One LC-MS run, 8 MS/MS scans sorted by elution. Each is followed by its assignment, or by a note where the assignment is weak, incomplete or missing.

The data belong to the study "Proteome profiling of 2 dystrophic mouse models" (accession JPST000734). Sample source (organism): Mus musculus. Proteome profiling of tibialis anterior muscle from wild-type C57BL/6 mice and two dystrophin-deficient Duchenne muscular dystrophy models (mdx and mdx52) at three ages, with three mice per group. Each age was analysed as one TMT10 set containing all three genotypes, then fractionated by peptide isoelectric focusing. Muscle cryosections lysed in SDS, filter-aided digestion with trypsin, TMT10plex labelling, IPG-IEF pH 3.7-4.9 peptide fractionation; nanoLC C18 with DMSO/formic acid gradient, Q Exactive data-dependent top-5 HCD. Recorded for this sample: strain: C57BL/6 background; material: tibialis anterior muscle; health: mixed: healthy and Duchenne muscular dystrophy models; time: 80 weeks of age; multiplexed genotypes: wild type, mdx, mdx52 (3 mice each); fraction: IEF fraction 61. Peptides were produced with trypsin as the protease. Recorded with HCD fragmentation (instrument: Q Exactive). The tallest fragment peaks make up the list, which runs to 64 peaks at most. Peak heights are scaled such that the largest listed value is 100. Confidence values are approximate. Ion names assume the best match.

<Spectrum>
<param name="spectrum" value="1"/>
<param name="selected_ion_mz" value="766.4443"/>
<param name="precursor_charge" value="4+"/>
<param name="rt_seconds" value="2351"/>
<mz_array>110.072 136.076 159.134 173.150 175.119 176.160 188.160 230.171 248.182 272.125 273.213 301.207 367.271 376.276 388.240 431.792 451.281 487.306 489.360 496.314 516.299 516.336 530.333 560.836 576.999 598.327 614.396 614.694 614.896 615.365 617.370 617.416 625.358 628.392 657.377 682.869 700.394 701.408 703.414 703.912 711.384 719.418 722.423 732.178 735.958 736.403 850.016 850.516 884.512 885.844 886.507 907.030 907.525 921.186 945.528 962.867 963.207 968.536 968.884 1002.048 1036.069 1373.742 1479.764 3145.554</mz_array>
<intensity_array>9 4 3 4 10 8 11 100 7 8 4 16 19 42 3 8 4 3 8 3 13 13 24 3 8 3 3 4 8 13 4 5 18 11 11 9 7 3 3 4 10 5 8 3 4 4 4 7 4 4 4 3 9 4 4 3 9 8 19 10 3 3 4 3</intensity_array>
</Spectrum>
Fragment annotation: y1+ = 376.276, y2++ = 367.271, y3++ = 431.792, y4++ = 496.314, y5++ = 560.836, y6++ = 625.358, y7++ = 682.869, y8+ = 1479.764, y13++ = 1002.048, y18+++ = 921.186, b1+ = 301.207, b2+ = 388.240, b3+ = 516.299, b4+ = 615.365, b6++ = 530.333, b8++ = 628.392, b13++ = 907.030, b15++ = 1036.069, y4-H2O++ = 487.306, a1+ = 273.213, cleaved tag = 230.171, b13++ iso1 = 907.525
Top candidate: [TMT6plex]-ASQVSK[TMT6plex]PVTLIDDEEEEK[TMT6plex]K[TMT6plex] at M+1 - 99%
Modified residues: a TMT 6/10/11-plex tag on the N-terminus, a TMT 6/10/11-plex tag on K6, a TMT 6/10/11-plex tag on K18 and a TMT 6/10/11-plex tag on K19; Molecular formula: C123[13C]16H233N27[15N]4O44; Calculated mass: 3060.7366 Da; Protein's organism: Mus musculus; Precursor neutral mass: 3061.748 Da (M+1 peak)

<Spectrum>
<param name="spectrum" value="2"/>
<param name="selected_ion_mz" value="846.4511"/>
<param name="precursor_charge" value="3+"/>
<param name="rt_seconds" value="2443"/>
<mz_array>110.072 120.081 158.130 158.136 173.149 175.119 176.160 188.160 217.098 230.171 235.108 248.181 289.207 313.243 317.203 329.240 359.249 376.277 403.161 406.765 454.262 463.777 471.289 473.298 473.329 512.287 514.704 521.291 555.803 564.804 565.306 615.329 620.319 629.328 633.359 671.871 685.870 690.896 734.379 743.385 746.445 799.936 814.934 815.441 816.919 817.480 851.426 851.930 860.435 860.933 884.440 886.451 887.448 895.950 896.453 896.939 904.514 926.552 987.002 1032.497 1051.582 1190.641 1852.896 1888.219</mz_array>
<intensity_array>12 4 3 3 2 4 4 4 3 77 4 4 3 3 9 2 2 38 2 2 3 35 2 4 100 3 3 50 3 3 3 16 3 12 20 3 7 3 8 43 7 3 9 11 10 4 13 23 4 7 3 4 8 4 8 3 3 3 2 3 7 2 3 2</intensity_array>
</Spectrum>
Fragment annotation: y1+ = 376.277, y2+ = 473.329, y3+ = 633.359, y4+ = 746.445, y5+ = 817.480, y6+ = 904.514, y7+ = 1051.582, b1+ = 317.203, b2+ = 454.262, b4+ = 926.552, b4++ = 463.777, b5++ = 521.291, b6++ = 564.804, b7++ = 629.328, b8++ = 685.870, b9++ = 743.385, b10++ = 816.919, b11++ = 860.435, b12++ = 895.950, y1-NH3+ = 359.249, b5-H2O++ = 512.287, b6-H2O++ = 555.803, b7-H2O++ = 620.319, b9-H2O++ = 734.379, b11-H2O++ = 851.426, b11-NH3++ = 851.930, b12-NH3++ = 887.448, a1+ = 289.207, internal FS-H2O = 217.098, internal FS = 235.108, H immonium = 110.072, F immonium = 120.081, cleaved tag = 230.171, b6++ iso1 = 565.306, b11++ iso1 = 860.933, b12++ iso1 = 896.453
Top candidate: [TMT6plex]-SHK[TMT6plex]DDSELDFSALC[Carbamidomethyl]PK[TMT6plex] at M+1 - 99%
Modified residues: a TMT 6/10/11-plex tag on the N-terminus, a TMT 6/10/11-plex tag on K3, carbamidomethylation on C14 and a TMT 6/10/11-plex tag on K16; Molecular formula: C102[13C]12H181N24[15N]3O35S; Calculated mass: 2535.3248 Da; Protein's organism: Mus musculus; Precursor neutral mass: 2536.331 Da (M+1 peak)

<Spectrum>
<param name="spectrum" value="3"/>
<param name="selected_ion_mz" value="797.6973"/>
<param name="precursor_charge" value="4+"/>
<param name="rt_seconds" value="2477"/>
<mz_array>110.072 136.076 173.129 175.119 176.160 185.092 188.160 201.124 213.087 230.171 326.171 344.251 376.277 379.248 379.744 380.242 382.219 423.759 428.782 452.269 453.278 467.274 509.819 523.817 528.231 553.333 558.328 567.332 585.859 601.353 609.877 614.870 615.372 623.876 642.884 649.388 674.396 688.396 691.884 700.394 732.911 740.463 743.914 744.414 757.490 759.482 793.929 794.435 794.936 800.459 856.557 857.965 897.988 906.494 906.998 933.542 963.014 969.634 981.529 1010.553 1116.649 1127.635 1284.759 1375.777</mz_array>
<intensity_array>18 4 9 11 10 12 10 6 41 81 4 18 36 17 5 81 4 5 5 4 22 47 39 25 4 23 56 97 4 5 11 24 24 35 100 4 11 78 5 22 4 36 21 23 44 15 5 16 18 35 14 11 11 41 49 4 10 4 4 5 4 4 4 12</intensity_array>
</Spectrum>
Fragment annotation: y1+ = 376.277, y4+ = 757.490, y4++ = 379.248, y5+ = 856.557, y5++ = 428.782, y6+ = 969.634, y8++ = 585.859, y10+ = 1284.759, y10++ = 642.884, y11++ = 700.394, y12++ = 743.914, y13++ = 800.459, y14++ = 857.965, y15++ = 906.494, b3+ = 759.482, b3++ = 380.242, b4++ = 423.759, b5+ = 933.542, b5++ = 467.274, b6++ = 523.817, b7++ = 567.332, b8++ = 623.876, b9+ = 1375.777, b9++ = 688.396, b11++ = 794.435, y4-NH3+ = 740.463, y11-NH3++ = 691.884, y15-NH3++ = 897.988, b7-H2O++ = 558.328, b8-H2O++ = 614.870, internal SI-CO = 173.129, internal PD-CO = 185.092, internal SI = 201.124, internal PD = 213.087, internal PDL = 326.171, internal PQR = 382.219, internal PDLSN[Deamidated] = 528.231, cleaved tag = 230.171, b8-H2O++ iso1 = 615.372, y12++ iso1 = 744.414, b11++ iso1 = 794.936, y15++ iso1 = 906.998
Top candidate: [TMT6plex]-GK[TMT6plex]DSSISLEPDLSN[Deamidated]GGSNIVPQRK[TMT6plex] at M+1 - 90%
Modified residues: a TMT 6/10/11-plex tag on the N-terminus, a TMT 6/10/11-plex tag on K2, deamidation on N14 and a TMT 6/10/11-plex tag on K24; Molecular formula: C128[13C]12H235N34[15N]3O46; Calculated mass: 3185.7501 Da; Protein's organism: Mus musculus; Precursor neutral mass: 3186.760 Da (M+1 peak)

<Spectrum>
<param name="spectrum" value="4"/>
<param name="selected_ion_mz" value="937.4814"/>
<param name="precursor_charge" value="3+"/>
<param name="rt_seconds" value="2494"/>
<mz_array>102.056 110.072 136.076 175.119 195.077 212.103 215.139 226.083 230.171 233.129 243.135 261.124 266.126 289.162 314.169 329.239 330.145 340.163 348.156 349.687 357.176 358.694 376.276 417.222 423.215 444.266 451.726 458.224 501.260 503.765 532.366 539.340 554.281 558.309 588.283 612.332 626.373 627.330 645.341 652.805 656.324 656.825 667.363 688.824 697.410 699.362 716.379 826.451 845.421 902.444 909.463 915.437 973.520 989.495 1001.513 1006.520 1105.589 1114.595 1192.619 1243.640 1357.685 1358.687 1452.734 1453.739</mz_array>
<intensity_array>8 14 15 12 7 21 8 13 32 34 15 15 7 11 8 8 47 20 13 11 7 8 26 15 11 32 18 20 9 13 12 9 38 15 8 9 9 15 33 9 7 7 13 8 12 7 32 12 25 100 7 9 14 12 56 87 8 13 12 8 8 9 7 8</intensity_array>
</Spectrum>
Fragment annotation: y1+ = 175.119, y2+ = 289.162, y3+ = 417.222, y4+ = 554.281, y5+ = 667.363, y7+ = 909.463, y8+ = 1006.520, y8++ = 503.765, y9+ = 1105.589, y10+ = 1192.619, y12+ = 1452.734, b1+ = 329.239, b2+ = 444.266, b3+ = 558.309, b4+ = 645.341, b5+ = 716.379, b6+ = 845.421, b7+ = 902.444, b8+ = 1001.513, b9+ = 1114.595, b10+ = 1243.640, b11+ = 1357.685, y8-NH3+ = 989.495, b4-H2O+ = 627.330, a8+ = 973.520, internal NP = 212.103, internal IE-CO = 215.139, internal PY-CO = 233.129, internal IE = 243.135, internal PY = 261.124, internal HQ = 266.126, internal PYS-H2O = 330.145, internal PNQ = 340.163, internal PYS = 348.156, internal IEN = 357.176, E immonium = 102.056, H immonium = 110.072, Y immonium = 136.076, cleaved tag = 230.171, b11+ iso1 = 1358.687, y12+ iso1 = 1453.739
Top candidate: [TMT6plex]-VDNSAEGVIENPYSVPNQIHQNR at M+1 - 99%
Modified residues: a TMT 6/10/11-plex tag on the N-terminus; Molecular formula: C117[13C]4H190N35[15N]O41; Calculated mass: 2808.3994 Da; Protein's organism: Mus musculus; Precursor neutral mass: 2809.422 Da (M+1 peak)

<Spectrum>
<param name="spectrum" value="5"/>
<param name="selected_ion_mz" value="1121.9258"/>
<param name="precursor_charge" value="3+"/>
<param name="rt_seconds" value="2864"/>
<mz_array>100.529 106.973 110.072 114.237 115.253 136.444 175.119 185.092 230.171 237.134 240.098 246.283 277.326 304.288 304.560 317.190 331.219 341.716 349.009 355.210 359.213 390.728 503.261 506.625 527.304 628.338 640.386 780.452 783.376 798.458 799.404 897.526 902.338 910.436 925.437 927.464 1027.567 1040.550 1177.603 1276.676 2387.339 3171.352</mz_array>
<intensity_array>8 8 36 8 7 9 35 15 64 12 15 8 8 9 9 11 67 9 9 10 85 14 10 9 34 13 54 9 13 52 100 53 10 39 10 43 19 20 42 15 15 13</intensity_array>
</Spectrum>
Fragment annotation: y1+ = 175.119, y4+ = 503.261, y7+ = 799.404, y8+ = 927.464, y9+ = 1040.550, y10+ = 1177.603, y11+ = 1276.676, b1+ = 359.213, b3+ = 527.304, b4+ = 640.386, b6+ = 798.458, b7+ = 897.526, y8-NH3+ = 910.436, b6-H2O+ = 780.452, a1+ = 331.219, internal VH = 237.134, H immonium = 110.072, cleaved tag = 230.171
Top candidate: [TMT6plex]-EPAISAVEQTAQ[Deamidated]RTTTTAVHIQPAQEQAR at M+1 - 65%; [TMT6plex]-EPAISAVEQTAQRTTTTAVHIQPAQEQAR at M+2 - 10%; [TMT6plex]-EPAISAVEQ[Deamidated]TAQRTTTTAVHIQPAQEQAR at M+1 - 10%
The extra dalton could be deamidation or an isotope peak.
Protein's organism: Mus musculus; Precursor neutral mass: 3362.756 Da (M+1 peak)

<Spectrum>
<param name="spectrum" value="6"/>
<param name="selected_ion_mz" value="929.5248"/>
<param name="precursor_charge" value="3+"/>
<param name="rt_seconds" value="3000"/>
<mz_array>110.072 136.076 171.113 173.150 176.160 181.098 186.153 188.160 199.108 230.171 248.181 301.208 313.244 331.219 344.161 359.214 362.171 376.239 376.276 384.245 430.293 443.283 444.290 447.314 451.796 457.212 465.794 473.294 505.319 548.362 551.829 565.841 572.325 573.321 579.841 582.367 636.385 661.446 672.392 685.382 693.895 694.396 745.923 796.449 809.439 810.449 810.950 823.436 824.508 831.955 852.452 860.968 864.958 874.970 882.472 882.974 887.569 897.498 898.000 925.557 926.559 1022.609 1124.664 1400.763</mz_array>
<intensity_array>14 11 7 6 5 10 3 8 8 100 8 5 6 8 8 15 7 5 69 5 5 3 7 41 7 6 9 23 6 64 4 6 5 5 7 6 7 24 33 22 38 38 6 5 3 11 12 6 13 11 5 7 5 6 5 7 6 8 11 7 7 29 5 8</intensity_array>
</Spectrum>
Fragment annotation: y1+ = 376.276, y2+ = 447.314, y3+ = 548.362, y4+ = 661.446, y5+ = 824.508, y6+ = 925.557, y7+ = 1022.609, b1+ = 359.214, b5-NH3++ = 505.319, internal PTY-H2O = 344.161, internal PTY = 362.171, internal PMLD = 457.212, Y immonium = 136.076, cleaved tag = 230.171, y6+ iso1 = 926.559
Top candidate: [TMT6plex]-ERGK[TMT6plex]PMLDFETPTYITAK[TMT6plex] at M+2 - 99%
Modified residues: a TMT 6/10/11-plex tag on the N-terminus, a TMT 6/10/11-plex tag on K4 and a TMT 6/10/11-plex tag on K18; Molecular formula: C118[13C]12H209N26[15N]3O35S; Calculated mass: 2783.5500 Da; Precursor neutral mass: 2785.553 Da (M+2 peak)

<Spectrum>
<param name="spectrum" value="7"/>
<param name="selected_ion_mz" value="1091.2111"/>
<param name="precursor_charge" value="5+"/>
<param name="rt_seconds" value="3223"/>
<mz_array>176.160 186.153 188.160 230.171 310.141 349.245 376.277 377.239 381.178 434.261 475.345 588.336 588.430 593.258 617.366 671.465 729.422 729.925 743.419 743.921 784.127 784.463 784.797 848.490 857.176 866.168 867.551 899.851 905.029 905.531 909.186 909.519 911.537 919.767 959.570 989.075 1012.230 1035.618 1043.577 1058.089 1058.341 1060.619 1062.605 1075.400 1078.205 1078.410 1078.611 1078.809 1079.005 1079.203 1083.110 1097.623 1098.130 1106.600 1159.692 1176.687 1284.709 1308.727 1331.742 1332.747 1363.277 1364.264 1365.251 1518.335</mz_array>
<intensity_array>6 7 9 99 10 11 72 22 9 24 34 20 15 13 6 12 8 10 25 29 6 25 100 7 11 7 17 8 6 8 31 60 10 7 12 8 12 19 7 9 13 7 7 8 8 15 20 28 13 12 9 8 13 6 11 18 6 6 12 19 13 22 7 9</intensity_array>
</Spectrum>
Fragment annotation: y1+ = 376.277, y2+ = 475.345, y3+ = 588.430, b1+ = 377.239, b2+ = 434.261, b4+ = 588.336, b10++ = 743.419, b12++ = 848.490, b13++ = 905.029, b16++ = 1176.687, b16+++ = 784.797, b18+++ = 866.168, b19++ = 1363.277, b19+++ = 909.186, b22+++ = 1012.230, b25+++ = 1106.600, y4-CH4SO+ = 671.465, y7-CH4SO+ = 959.570, y8-CH4SO+ = 1060.619, y9-CH4SO+ = 1159.692, a1+ = 349.245, precursor-CH4SO^5 = 1078.205, internal PPD = 310.141, internal PPDA = 381.178, internal PPDAPD = 593.258, internal PLLAK[TMT6plex]D = 867.551, cleaved tag = 230.171, b10++ iso1 = 743.921, b13++ iso1 = 905.531, b19+++ iso1 = 909.519, precursor-CH4SO^5 iso1 = 1078.410, precursor-CH4SO^5 iso2 = 1078.611, precursor-CH4SO^5 iso3 = 1078.809
Top candidate: [TMT6plex]-FGPGPPC[Carbamidomethyl]VSK[TMT6plex]PLLAK[TMT6plex]DPFEPPDAPDK[TMT6plex]PIVEDVTSNSM[Oxidation]LVK[TMT6plex] at M+1 - 70%; [TMT6plex]-FGPGPPC[Carbamidomethyl]VSK[TMT6plex]PLLAK[TMT6plex]DPFEPPDAPDK[TMT6plex]P[Oxidation]IVEDVTSNSMLVK[TMT6plex] at M+1 - 5%; other - 25%
These differ only in where the modification sits.
Precursor neutral mass: 5451.019 Da (M+1 peak)

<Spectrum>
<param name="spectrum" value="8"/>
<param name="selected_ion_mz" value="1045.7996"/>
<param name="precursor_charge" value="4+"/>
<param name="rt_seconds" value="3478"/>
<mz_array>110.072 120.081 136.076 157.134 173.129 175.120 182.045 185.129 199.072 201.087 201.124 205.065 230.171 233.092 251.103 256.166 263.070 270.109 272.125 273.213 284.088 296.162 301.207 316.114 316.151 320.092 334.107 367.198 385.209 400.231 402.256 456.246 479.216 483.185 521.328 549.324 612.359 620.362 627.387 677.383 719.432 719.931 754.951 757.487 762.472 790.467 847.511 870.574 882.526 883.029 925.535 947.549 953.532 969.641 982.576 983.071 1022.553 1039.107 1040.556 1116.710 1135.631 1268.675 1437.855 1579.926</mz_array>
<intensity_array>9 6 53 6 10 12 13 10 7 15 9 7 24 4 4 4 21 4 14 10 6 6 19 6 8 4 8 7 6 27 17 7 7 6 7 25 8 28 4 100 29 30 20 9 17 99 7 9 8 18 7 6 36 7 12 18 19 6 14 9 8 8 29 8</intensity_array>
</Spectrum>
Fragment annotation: y1+ = 175.120, y3+ = 400.231, y4+ = 757.487, y5+ = 870.574, y6+ = 969.641, y7+ = 1116.710, y8++ = 627.387, y10+ = 1437.855, y10++ = 719.432, y11++ = 754.951, y12+ = 1579.926, y14++ = 882.526, y16++ = 982.576, y17++ = 1039.107, b1+ = 301.207, b2+ = 402.256, b3+ = 549.324, b4+ = 620.362, b5+ = 677.383, b6+ = 790.467, b7+ = 953.532, b8+ = 1040.556, b10+ = 1268.675, b8-H2O+ = 1022.553, b9-H2O+ = 1135.631, a1+ = 273.213, a3+ = 521.328, a6+ = 762.472, a7+ = 925.535, internal AI-CO = 157.134, internal SL-CO = 173.129, internal AI = 185.129, internal AE = 201.087, internal SL = 201.124, internal M[Oxidation]G = 205.065, internal YS-H2O = 233.092, internal YS = 251.103, internal AIA = 256.166, internal DM[Oxidation] = 263.070, internal AEA = 272.125, internal GEE = 316.114, internal SLD = 316.151, internal DM[Oxidation]G = 320.092, internal M[Oxidation]GE = 334.107, internal AIAE = 385.209, internal YSLD = 479.216, H immonium = 110.072, F immonium = 120.081, Y immonium = 136.076, cleaved tag = 230.171, y10++ iso1 = 719.931, y14++ iso1 = 883.029, y16++ iso1 = 983.071
Top candidate: [TMT6plex]-ATFAGLYSLDM[Oxidation]GEEGDQAIAEALAAPSHFVLK[TMT6plex]PQR at M+2 - 98%
Modified residues: a TMT 6/10/11-plex tag on the N-terminus, oxidation on M11 and a TMT 6/10/11-plex tag on K32; Molecular formula: C181[13C]8H295N45[15N]2O57S; Calculated mass: 4177.1560 Da; Precursor neutral mass: 4179.169 Da (M+2 peak)